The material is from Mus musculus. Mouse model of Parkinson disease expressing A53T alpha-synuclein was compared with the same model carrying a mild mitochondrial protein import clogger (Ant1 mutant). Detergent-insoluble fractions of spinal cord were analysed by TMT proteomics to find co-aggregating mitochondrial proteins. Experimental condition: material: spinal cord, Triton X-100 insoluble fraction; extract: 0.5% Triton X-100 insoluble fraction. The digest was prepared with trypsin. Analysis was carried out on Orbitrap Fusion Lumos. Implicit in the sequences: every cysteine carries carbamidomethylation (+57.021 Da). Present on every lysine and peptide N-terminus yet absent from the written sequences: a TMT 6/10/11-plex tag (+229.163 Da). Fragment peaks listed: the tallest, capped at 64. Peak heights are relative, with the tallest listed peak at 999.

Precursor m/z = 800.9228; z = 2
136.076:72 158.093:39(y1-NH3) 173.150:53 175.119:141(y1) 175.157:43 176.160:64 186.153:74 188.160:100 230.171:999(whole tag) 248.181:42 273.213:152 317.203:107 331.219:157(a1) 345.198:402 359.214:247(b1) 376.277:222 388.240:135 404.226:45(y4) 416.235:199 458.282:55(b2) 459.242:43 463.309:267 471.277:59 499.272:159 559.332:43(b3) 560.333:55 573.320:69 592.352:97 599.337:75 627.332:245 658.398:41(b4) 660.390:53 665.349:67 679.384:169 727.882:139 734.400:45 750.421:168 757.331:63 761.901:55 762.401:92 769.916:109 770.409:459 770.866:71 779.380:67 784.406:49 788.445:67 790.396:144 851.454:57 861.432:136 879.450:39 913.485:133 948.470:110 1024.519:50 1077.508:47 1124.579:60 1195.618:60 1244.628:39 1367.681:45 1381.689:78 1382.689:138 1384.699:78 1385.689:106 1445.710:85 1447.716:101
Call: EVTVECHIAGTR [good, 90%]
Molecular formula: C64[13C]4H114N19[15N]O22S
Error: +4.3 ppm
Intensity explained: 23%
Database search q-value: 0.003
Source protein: Sodium/potassium-transporting ATPase subunit beta-3 (Atp1b3, P97370)
Residues: 244-255
Taxon: Mus musculus